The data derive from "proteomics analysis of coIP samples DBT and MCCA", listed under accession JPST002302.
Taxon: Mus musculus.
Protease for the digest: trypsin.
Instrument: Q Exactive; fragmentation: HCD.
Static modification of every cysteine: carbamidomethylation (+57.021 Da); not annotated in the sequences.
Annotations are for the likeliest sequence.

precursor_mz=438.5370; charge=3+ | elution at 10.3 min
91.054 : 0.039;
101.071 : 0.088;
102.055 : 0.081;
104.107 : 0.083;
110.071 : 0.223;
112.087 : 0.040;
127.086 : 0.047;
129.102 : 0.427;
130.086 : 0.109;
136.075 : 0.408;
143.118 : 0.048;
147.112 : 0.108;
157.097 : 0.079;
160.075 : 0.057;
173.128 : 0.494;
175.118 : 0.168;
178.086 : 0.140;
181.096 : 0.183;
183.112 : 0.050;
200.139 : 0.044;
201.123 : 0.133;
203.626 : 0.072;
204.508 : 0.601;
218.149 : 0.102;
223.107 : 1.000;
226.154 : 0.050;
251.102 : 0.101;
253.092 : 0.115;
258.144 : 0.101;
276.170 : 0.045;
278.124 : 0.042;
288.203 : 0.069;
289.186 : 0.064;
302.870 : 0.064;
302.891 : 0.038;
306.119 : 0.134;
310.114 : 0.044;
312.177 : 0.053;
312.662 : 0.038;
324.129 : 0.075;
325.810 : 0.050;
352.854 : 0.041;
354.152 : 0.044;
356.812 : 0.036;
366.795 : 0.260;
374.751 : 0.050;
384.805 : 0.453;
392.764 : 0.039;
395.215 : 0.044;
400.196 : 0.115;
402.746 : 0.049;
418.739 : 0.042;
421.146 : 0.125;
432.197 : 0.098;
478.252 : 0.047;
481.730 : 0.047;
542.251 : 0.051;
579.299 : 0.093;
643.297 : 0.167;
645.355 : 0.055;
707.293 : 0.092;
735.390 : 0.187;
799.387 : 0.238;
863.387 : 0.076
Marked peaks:
175.12 y1
312.18 y2
707.29 y5
354.15 y5 2+
863.39 y7
432.20 y7 2+
481.73 y8 2+
251.10 b2
395.22 y3-CH4SO
542.25 y4-CH4SO
643.30 y5-CH4SO
799.39 y7-CH4SO
400.20 y7-CH4SO 2+
223.11 a2
258.14 int(TVG)
110.07 immonium H
112.09 immonium R-NH3
136.08 immonium Y
Interpretation: SYTVGVTM(+15.99)M(+15.99)HR [0.99]
Modified residues: oxidation on M8 and oxidation on M9
Elemental formula: C54H88N16O18S2
Theoretical neutral mass: 1312.5904 Da
Source protein: Serpin H1 (Serpinh1, P19324)
Observed mass: 1312.589 Da